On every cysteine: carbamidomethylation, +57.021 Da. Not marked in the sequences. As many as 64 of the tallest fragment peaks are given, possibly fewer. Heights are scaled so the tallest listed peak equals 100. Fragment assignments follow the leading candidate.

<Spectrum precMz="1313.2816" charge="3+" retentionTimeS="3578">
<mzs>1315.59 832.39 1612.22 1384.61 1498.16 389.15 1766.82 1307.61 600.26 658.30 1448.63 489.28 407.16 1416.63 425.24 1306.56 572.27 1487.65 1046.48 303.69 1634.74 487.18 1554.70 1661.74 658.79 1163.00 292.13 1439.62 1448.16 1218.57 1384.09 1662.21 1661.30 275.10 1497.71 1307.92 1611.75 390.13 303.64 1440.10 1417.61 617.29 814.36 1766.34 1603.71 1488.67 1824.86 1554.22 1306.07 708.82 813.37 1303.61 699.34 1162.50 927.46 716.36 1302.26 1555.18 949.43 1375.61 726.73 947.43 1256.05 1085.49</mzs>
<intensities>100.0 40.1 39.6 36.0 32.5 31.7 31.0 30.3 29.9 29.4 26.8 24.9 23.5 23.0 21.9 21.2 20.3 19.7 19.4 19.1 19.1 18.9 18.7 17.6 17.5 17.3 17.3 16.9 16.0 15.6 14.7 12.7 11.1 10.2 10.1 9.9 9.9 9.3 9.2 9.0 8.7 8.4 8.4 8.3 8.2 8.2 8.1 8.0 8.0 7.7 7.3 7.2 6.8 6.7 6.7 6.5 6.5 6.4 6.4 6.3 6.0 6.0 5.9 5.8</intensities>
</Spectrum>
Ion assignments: b2-NH3+ = 275.10 | b2+ = 292.13 | b3-H2O+ = 389.15 | b3-NH3+ = 390.13 | b3+ = 407.16 | int(DPIV) = 425.24 | b4-NH3+ = 487.18 | y4+ = 489.28 | b5-NH3+ = 600.26 | b5+ = 617.29 | y12++ = 658.30 | b6-NH3+ = 699.34 | y13++ = 708.82 | b6+ = 716.36 | b7-H2O+ = 813.37 | b7-NH3+ = 814.36 | y7+ = 832.39 | b8-NH3+ = 927.46 | y8+ = 947.43 | y9+ = 1046.48 | y20-H2O++ = 1085.49 | y24++ = 1306.07 | p-NH3+++ = 1307.61 | y12+ = 1315.59 | y26-NH3++ = 1375.61 | y26++ = 1384.09 | y26++ iso1 = 1384.61 | y13+ = 1416.63 | y27-NH3++ = 1439.62 | y27++ = 1448.16 | y14+ = 1487.65 | y28-H2O++ = 1488.67 | y28++ = 1497.71 | y29++ = 1554.22 | y30++ = 1611.75 | y15+ = 1634.74 | y33++ = 1766.34
Best hit: QYDPIVDLVQGVTADNYFGSVFATPGDVDNNDNSLR and a sodium ion in place of a proton (+21.982 Da), position not fixed by the fragments
Probability correct: 40%

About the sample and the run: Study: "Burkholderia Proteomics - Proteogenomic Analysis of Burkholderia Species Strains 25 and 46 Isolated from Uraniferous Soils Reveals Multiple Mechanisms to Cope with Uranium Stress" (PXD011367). The specimen is from Burkholderia sp. H5.7(2011). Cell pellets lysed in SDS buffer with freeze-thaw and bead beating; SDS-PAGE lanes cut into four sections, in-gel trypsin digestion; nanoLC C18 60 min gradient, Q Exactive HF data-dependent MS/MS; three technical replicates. Experimental condition: strain: SRS-46; genome: SAMN08567954; material: cells; treatment: untreated (no uranium); dose: 0 µM uranium; time: 1 day; medium: 4 M medium with 0.04% yeast extract. The protease here was trypsin.